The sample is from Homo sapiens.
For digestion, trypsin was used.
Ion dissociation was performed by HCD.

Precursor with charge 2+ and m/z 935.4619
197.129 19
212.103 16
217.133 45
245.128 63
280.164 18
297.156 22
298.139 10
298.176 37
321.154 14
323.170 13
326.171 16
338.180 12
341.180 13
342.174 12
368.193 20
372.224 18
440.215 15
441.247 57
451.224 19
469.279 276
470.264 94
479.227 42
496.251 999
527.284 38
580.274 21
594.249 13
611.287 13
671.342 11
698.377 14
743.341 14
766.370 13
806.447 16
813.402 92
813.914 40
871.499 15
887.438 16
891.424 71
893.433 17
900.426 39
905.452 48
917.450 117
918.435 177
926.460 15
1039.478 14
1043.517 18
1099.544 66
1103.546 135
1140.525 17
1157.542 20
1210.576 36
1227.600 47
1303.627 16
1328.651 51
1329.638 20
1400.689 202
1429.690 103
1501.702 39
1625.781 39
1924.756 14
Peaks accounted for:
- y3 +PQK, 372.224
- y4 +P, 469.279
- y6 +TQ, 698.377
- y10, 1099.544
- y11 +Q, 1227.600
- y12 +T, 1328.651
- y13 +T, 1429.690
- y15 +PV, 1625.781
- y15^2+, 813.402
- b2 +PF, 245.128
- b4 +PV, 441.247
- b10, 1043.517
- y11-17, 1210.576
- a2, 217.133
- p-18^2+, 926.460
- int. PVT-18, 280.164
- int. PVT, 298.176
- int. QPP, 323.170
- int. PVTTQ, 527.284
Top hit: PFPVTTQGSQQ[Deamidated]TQPPQK [75%] / PFPVTTQGSQ[Deamidated]QTQPPQK [5%] / PFPVTTQGSQQTQ[Deamidated]PPQK [5%]
Organism: Homo sapiens; Precursor neutral mass: 1868.909 Da